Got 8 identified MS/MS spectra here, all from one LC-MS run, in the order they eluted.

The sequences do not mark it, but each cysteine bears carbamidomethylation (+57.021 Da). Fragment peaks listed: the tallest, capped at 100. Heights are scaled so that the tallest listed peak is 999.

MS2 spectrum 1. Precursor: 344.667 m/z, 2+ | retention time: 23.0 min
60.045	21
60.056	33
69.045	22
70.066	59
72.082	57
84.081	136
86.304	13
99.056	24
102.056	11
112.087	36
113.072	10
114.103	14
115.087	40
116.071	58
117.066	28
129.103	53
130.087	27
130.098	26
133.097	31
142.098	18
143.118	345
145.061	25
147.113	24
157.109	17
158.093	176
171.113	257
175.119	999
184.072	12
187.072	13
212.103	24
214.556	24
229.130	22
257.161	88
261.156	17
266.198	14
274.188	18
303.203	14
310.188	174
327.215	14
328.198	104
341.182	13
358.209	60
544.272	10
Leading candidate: GSGEPNK 90%
Share of listed intensity explained: 16% | Organism: Staphylococcus aureus
Interpreted peaks: y1 (147.113) | y2 (261.156) | y3 (358.209) | y5 (544.272) | b2 (145.061) | y1-H2O (129.103) | y1-NH3 (130.087) | y3-NH3 (341.182) | b3-H2O (184.072) | a2 (117.066) | Imm-S (60.045) | Imm-P (70.066) | Imm-K-NH3 (84.081) | Imm-E (102.056)

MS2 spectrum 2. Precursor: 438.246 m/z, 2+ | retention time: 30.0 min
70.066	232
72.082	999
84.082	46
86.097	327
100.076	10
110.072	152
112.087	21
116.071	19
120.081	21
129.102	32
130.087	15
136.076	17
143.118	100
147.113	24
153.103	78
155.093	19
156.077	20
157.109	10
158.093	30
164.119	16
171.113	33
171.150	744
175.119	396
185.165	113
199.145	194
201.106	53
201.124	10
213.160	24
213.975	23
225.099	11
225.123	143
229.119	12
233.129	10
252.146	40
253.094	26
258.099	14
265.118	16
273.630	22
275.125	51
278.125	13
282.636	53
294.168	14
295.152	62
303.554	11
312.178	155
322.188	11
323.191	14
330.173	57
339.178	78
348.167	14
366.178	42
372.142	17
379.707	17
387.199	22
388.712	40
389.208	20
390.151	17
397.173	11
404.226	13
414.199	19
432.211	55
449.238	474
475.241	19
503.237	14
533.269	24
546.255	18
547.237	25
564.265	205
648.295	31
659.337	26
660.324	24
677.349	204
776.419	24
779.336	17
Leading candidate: VVIDHHR 99%
Share of listed intensity explained: 79%
Interpreted peaks: y1 (175.119) | y2 (312.178) | y3 (449.238) | y4 (564.265) | y4++ (282.636) | y5 (677.349) | y5++ (339.178) | y6 (776.419) | y6++ (388.712) | b2 (199.145) | y1-H2O (157.109) | y1-NH3 (158.093) | y2-H2O (294.168) | y2-NH3 (295.152) | y3-NH3 (432.211) | y4-H2O (546.255) | y4-NH3 (547.237) | y4-H2O++ (273.630) | y5-H2O (659.337) | y5-NH3 (660.324) | y5-H2O++ (330.173) | y6-H2O++ (379.707) | a2 (171.150) | int(VI-CO) (185.165) | int(ID-CO) (201.124) | int(VI) (213.160) | int(DH-CO) (225.099) | int(ID) (229.119) | int(DH) (253.094) | int(HH) (275.125) | int(IDH) (366.178) | int(DHH) (390.151) | int(IDHH) (503.237) | Imm-V (72.082) | Imm-L/I (86.097) | Imm-H (110.072) | Imm-R-NH3 (112.087)

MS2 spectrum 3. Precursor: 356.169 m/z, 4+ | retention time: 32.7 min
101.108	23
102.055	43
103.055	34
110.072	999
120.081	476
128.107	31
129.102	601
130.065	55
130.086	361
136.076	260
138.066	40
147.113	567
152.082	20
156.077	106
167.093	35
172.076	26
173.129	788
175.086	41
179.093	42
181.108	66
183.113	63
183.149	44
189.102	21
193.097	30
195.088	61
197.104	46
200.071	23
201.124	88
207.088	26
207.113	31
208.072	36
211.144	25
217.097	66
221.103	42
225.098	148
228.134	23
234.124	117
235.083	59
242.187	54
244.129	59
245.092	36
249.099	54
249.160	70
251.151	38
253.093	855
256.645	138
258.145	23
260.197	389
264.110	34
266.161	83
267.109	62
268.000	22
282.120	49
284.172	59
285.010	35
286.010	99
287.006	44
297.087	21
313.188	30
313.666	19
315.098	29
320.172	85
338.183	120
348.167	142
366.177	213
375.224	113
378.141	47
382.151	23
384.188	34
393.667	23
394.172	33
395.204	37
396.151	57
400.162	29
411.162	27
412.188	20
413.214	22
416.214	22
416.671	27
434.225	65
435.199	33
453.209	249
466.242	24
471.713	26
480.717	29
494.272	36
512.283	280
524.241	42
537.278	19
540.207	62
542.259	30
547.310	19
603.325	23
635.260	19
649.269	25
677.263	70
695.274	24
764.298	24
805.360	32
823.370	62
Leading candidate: LNFSHGSHEEHK 99%
Share of listed intensity explained: 37% | Organism: Staphylococcus aureus
Interpreted peaks: y1 (147.113) | y2 (284.172) | y3 (413.214) | y3++ (207.113) | y4 (542.259) | y7 (823.370) | y7++ (412.188) | y8++ (480.717) | b2 (228.134) | y1-H2O (129.102) | y1-NH3 (130.086) | y2-H2O (266.161) | y3-H2O (395.204) | y7-H2O (805.360) | y8-H2O++ (471.713) | int(SHG-H2O) (264.110) | int(SHG) (282.120) | int(HEE-H2O) (378.141) | int(HEE) (396.151) | int(GSHE) (411.162) | Imm-K (101.108) | Imm-E (102.055) | Imm-H (110.072) | Imm-F (120.081)

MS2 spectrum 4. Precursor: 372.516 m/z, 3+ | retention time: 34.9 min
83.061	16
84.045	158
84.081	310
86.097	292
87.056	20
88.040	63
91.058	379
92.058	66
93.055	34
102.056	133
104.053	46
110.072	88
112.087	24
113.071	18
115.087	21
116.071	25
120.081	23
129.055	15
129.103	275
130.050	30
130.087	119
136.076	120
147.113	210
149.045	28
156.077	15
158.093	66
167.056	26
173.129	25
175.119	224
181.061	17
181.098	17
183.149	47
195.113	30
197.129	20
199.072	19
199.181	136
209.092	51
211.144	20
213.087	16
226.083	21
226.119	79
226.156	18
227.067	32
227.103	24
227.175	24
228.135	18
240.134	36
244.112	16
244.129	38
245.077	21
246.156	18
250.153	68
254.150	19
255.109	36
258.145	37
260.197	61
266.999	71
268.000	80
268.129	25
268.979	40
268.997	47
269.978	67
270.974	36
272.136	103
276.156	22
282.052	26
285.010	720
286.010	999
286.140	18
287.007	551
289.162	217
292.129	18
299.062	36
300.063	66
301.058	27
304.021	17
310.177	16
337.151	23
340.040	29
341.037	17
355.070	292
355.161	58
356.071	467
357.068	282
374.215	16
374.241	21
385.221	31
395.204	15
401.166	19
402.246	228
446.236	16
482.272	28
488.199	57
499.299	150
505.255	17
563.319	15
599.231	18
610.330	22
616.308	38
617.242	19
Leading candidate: DKEDEPLNR 99%
Share of listed intensity explained: 27%
Interpreted peaks: y1 (175.119) | y2 (289.162) | y3 (402.246) | y4 (499.299) | y4++ (250.153) | b2 (244.129) | b4 (488.199) | b5 (617.242) | y1-NH3 (158.093) | y2-NH3 (272.136) | y3-NH3 (385.221) | y4-NH3 (482.272) | y5-H2O (610.330) | b2-H2O (226.119) | b2-NH3 (227.103) | b3-H2O (355.161) | b5-H2O (599.231) | a1 (88.040) | Imm-E-H2O (84.045) | Imm-K-NH3 (84.081) | Imm-L/I (86.097) | Imm-N (87.056) | Imm-E (102.056) | Imm-R-NH3 (112.087)

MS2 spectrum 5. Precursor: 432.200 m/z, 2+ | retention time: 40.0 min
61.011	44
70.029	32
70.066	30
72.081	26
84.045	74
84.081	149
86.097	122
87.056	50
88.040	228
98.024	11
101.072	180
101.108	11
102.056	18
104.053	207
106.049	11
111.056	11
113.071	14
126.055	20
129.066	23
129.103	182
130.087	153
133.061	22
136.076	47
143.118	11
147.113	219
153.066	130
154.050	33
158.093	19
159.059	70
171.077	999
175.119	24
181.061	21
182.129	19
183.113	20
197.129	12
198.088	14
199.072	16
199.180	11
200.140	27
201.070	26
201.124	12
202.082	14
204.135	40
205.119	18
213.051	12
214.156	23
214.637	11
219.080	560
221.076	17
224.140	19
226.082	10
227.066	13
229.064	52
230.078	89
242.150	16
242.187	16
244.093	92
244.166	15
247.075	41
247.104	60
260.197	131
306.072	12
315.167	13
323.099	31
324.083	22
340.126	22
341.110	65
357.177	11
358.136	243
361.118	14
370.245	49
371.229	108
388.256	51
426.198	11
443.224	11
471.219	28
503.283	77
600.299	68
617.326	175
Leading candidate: DMNDQLK 99%
Share of listed intensity explained: 57% | Organism: Staphylococcus aureus
Interpreted peaks: y1 (147.113) | y2 (260.197) | y3 (388.256) | y4 (503.283) | y5 (617.326) | b2 (247.075) | b3 (361.118) | y1-H2O (129.103) | y1-NH3 (130.087) | y2-H2O (242.187) | y3-H2O (370.245) | y3-NH3 (371.229) | y5-NH3 (600.299) | b2-H2O (229.064) | a1 (88.040) | a2 (219.080) | int(DQL) (357.177) | int(NDQ) (358.136) | int(NDQL) (471.219) | Imm-Q-NH3 (84.045) | Imm-K-NH3 (84.081) | Imm-L/I (86.097) | Imm-N (87.056) | Imm-Q (101.072) | Imm-K (101.108) | Imm-M (104.053)

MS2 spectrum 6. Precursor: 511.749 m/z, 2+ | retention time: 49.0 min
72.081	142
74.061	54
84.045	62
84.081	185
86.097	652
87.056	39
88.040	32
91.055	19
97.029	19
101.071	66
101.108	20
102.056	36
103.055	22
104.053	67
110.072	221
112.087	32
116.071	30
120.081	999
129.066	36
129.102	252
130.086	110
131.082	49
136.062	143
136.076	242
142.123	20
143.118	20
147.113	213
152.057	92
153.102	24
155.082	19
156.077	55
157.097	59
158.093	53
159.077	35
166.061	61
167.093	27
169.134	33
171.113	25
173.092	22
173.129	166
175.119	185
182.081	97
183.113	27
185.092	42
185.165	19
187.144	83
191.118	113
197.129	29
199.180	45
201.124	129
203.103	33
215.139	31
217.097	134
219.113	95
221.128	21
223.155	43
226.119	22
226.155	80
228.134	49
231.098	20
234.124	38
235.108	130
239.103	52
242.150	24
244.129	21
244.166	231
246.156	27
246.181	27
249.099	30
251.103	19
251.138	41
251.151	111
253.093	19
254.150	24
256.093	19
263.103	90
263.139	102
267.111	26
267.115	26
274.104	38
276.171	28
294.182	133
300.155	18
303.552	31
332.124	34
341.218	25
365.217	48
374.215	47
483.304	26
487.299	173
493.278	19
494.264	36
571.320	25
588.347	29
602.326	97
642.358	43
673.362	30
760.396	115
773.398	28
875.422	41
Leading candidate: FDSADIQAR 99%
Share of listed intensity explained: 37%
Interpreted peaks: y1 (175.119) | y2 (246.156) | y3 (374.215) | y4 (487.299) | y5 (602.326) | y6 (673.362) | y7 (760.396) | y8 (875.422) | b2 (263.103) | y1-NH3 (158.093) | b3-H2O (332.124) | a2 (235.108) | int(DSA-H2O) (256.093) | int(DSA) (274.104) | int(ADI) (300.155) | Imm-Q-NH3 (84.045) | Imm-L/I (86.097) | Imm-D (88.040) | Imm-Q (101.071) | Imm-R-NH3 (112.087) | Imm-F (120.081)

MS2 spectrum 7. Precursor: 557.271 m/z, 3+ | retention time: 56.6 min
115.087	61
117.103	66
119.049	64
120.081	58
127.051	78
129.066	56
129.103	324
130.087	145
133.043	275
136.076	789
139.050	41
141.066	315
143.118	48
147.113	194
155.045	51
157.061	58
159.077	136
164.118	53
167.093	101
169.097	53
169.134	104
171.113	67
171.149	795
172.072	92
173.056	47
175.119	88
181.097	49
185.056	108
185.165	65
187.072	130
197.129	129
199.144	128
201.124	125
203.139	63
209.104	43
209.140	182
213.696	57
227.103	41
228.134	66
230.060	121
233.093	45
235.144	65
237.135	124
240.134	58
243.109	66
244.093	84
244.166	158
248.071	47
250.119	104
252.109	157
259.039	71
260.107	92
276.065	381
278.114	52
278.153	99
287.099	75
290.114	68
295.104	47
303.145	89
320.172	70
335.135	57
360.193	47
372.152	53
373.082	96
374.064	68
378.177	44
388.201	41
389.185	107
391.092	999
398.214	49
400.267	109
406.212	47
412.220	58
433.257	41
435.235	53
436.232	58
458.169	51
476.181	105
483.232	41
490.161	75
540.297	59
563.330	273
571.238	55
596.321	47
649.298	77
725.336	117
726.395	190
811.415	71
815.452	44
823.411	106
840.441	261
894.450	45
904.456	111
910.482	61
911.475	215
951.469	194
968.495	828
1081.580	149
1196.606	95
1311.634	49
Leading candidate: VVCDDIGANYYRPK 99%
Share of listed intensity explained: 51% | Organism: Staphylococcus aureus
Interpreted peaks: y1 (147.113) | y2 (244.166) | y3 (400.267) | y4 (563.330) | y5 (726.395) | y6 (840.441) | y7 (911.475) | y8 (968.495) | y9 (1081.580) | y10 (1196.606) | y11 (1311.634) | b2 (199.144) | y1-H2O (129.103) | y1-NH3 (130.087) | y6-NH3 (823.411) | y7-NH3 (894.450) | y8-NH3 (951.469) | a2 (171.149) | int(GAN) (243.109) | int(CDD) (391.092) | int(YYR) (483.232) | int(VCDD) (490.161) | Imm-C(cam) (133.043) | Imm-Y (136.076)

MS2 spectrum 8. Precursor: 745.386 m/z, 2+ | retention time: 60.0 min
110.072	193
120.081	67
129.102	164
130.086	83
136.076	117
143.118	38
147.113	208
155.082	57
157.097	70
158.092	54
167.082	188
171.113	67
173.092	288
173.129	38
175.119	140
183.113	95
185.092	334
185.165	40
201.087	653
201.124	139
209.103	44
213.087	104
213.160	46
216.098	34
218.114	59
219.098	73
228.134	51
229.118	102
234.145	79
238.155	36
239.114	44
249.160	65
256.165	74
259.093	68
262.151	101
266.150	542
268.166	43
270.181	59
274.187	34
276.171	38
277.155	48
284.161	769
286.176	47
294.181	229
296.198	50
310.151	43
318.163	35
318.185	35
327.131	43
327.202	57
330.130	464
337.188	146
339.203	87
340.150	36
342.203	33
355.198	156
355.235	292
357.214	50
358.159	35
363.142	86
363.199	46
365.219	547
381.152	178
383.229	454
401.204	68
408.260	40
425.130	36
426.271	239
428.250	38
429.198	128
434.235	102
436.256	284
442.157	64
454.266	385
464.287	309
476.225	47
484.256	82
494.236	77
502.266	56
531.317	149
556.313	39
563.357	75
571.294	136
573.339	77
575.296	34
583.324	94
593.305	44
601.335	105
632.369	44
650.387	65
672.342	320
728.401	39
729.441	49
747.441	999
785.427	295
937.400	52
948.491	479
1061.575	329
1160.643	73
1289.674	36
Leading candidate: AEEVLYITHATSR 99%
Share of listed intensity explained: 29% | Organism: Staphylococcus aureus
Interpreted peaks: y1 (175.119) | y2 (262.151) | y3 (363.199) | y4 (434.235) | y5 (571.294) | y6 (672.342) | y7 (785.427) | y8 (948.491) | y9 (1061.575) | y10 (1160.643) | y11 (1289.674) | b2 (201.087) | b3 (330.130) | b4 (429.198) | y1-NH3 (158.092) | a2 (173.092) | a4 (401.204) | int(THA) (310.151) | int(EEV-H2O) (340.150) | int(EVL) (342.203) | int(EEV) (358.159) | Imm-H (110.072) | Imm-Y (136.076)
Likely co-fragmented peptide: ENHIVDDNPDNDINTPSLSK [z=3] - y1 (147.113) | y2 (234.145) | b3 (381.152) | b4 (494.236) | y5 (531.317) | b5 (593.305) | b8 (937.400)

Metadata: The sample originates from Staphylococcus aureus. Recorded for this sample: strain: SA191REV (sequence type 239); material: cells; medium: LB. The proteins were cleaved with trypsin. The experiment used Q Exactive HF as its mass spectrometer.